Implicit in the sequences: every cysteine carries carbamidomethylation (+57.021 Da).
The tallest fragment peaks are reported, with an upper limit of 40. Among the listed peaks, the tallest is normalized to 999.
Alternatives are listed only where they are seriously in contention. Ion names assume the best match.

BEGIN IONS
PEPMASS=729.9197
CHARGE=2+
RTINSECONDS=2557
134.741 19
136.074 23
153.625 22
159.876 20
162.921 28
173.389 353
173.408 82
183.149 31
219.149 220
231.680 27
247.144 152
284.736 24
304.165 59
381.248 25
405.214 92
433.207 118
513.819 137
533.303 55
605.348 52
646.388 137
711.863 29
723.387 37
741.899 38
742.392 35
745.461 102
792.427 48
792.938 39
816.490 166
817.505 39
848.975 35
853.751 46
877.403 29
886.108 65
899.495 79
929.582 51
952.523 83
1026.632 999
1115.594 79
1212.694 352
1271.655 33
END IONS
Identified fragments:
219.149 a2
247.144 b2
304.165 b3
381.248 internal PIAV
405.214 a4
433.207 b4
513.819 y10^2
533.303 y5
646.388 y6
745.461 y7
816.490 y8
929.582 y9
1026.632 y10
1212.694 y12
Call: FVGEPIAVIVASTR, 0.99
Elemental formula: C67H111N17O19; Precursor error: +0.4 ppm; Backbone bonds with an ion: 8 of 13; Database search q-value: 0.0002; From protein: Caffeine dehydrogenase subunit alpha (cdhA, A0A0D8FVF0); Location: 127-140; Order not shown by the fragments: F1-V2, V10-R14

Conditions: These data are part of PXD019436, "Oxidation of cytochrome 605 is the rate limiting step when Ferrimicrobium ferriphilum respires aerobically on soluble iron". The specimen is from Ferrimicrobium acidiphilum DSM 19497. The digestion used trypsin. Spectra were recorded on Orbitrap Fusion using HCD fragmentation.